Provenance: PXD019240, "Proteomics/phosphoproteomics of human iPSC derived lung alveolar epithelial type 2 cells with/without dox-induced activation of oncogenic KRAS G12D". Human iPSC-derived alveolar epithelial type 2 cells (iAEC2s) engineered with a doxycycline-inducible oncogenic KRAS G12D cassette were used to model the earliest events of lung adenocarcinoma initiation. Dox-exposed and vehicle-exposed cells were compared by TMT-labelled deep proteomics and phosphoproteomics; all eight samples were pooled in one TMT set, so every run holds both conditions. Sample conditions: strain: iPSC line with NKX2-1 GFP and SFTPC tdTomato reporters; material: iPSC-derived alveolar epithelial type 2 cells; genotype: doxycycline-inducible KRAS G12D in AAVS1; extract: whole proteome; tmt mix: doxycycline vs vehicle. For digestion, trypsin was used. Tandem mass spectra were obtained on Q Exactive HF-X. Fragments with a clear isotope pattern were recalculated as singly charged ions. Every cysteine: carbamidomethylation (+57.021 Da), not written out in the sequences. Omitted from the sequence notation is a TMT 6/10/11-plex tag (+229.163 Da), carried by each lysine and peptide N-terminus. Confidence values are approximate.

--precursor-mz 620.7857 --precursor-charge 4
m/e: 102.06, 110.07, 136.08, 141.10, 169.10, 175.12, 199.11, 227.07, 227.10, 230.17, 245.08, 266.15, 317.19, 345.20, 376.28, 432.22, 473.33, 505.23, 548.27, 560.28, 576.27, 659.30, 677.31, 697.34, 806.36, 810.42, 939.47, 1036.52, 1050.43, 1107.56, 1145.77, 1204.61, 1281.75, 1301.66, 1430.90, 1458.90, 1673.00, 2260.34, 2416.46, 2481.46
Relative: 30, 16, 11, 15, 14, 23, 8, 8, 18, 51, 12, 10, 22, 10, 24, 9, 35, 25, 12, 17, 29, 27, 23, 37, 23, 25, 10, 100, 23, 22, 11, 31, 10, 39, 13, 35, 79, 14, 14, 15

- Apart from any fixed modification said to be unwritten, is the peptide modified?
  No, there is none to report.

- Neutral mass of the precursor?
  In daltons, 2479.114, from (m/z − 1.00728) × 4.

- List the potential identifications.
  DCATEEDEPPAPELHQDAAR
Chance of being right: 99%

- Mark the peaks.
  102.06 = Imm-E | 110.07 = Imm-H | 141.10 = PA-28 internal | 169.10 = PA internal | 175.12 = y1 | 199.11 = EP-28 internal | 227.07 = ED-18 internal | 227.10 = EP internal | 230.17 = tag ion | 245.08 = ED internal | 266.15 = PPA internal | 317.19 = y3 | 345.20 = b1 | 432.22 = y4 | 505.23 = b2 | 548.27 = a3 | 560.28 = y5 | 576.27 = b3 | 659.30 = y18(3+) | 677.31 = b4 | 697.34 = y6 | 806.36 = b5 | 810.42 = y7 | 939.47 = y8 | 1036.52 = y9 | 1050.43 = b7 | 1107.56 = y10 | 1204.61 = y11 | 1301.66 = y12

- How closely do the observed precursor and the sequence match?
  Theoretical m/z = 620.7854, thus error = +0.5 ppm.

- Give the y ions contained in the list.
  y1, y3, y4, y5, y6, y7, y8, y9, y10, y11, y12 and y18.

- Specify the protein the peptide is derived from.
  TBC1 domain family member 9B (TBC1D9B, Q66K14), residues 1078 to 1097.